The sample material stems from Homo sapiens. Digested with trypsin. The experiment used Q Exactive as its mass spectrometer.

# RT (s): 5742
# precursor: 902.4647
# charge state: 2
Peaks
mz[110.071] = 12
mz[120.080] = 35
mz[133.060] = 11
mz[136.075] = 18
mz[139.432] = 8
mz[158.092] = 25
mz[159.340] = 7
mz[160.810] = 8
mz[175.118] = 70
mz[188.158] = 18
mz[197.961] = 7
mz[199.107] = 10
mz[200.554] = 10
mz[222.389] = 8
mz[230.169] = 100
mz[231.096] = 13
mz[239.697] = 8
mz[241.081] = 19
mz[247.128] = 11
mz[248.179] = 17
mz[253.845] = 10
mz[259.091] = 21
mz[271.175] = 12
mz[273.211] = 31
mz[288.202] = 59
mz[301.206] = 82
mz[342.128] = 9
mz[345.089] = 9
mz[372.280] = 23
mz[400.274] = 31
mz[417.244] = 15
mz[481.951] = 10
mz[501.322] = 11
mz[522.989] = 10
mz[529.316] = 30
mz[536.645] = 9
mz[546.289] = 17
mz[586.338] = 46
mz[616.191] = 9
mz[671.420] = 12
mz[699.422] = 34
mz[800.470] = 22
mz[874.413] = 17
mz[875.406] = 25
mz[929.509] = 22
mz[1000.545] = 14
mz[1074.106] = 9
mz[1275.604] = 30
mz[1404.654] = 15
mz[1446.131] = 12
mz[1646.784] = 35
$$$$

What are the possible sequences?
(+229.16)-AVEGLTEAEEEELR
Confidence: very high, 99%
Next best: none close

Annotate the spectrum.
175.118 y1 | 288.202 y2 | 417.244 y3 | 546.289 y4 | 875.406 y7 | 1275.604 y11 | 1404.654 y12 | 301.206 b1 | 400.274 b2 | 529.316 b3 | 586.338 b4 | 699.422 b5 | 800.470 b6 | 929.509 b7 | 1000.545 b8 | 158.092 y1-NH3 | 271.175 y2-NH3 | 273.211 a1 | 372.280 a2 | 501.322 a3 | 231.096 int(TE) | 241.081 int(EE-H2O) | 259.091 int(EE) | 230.169 whole tag

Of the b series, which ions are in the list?
b1, b2, b3, b4, b5, b6, b7 and b8.

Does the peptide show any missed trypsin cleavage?
Missed cleavages: none.